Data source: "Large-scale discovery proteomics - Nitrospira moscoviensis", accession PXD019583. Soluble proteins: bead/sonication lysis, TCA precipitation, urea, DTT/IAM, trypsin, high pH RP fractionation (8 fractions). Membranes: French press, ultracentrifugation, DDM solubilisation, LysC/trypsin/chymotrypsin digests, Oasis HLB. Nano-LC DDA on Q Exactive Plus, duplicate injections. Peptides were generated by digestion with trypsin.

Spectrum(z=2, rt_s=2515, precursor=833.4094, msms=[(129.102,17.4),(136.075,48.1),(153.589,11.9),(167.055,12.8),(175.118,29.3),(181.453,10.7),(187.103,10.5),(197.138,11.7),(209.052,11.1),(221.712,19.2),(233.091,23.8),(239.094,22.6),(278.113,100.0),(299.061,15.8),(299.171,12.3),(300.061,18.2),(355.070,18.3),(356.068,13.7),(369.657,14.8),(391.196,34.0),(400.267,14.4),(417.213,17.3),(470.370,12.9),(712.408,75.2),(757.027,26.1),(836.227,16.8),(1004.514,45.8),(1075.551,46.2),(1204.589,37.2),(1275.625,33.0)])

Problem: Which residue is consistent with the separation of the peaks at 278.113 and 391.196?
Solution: They sit 113.083 apart, and that matches leucine or isoleucine (L/I) (residue mass 113.084).

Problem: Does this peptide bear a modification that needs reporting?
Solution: No, none.

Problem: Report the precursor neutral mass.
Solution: First m/z − 1.00728, then × 2: 1664.804 Da.

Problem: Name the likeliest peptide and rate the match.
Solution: YNLAEAYEPTNPKR
Probability correct: 99%
Competing matches: n/a

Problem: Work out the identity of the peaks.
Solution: imm. Y (136.075), y1+ (175.118), b2+ (278.113), int NLA (299.171), b3+ (391.196), y3+ (400.267), y6+ (712.408), y8+ (1004.514), y9+ (1075.551), y10+ (1204.589), y11+ (1275.625)

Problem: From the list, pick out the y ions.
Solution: y1, y3, y6, y8, y9, y10 and y11.

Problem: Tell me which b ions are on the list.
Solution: b2 and b3.

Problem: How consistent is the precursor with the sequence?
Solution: The calculated m/z comes out at 833.4152, for an error of -7.0 ppm.

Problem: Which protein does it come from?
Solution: Uncharacterized protein (NITMOv2_0210, A0A0K2G711), residues 334 to 347.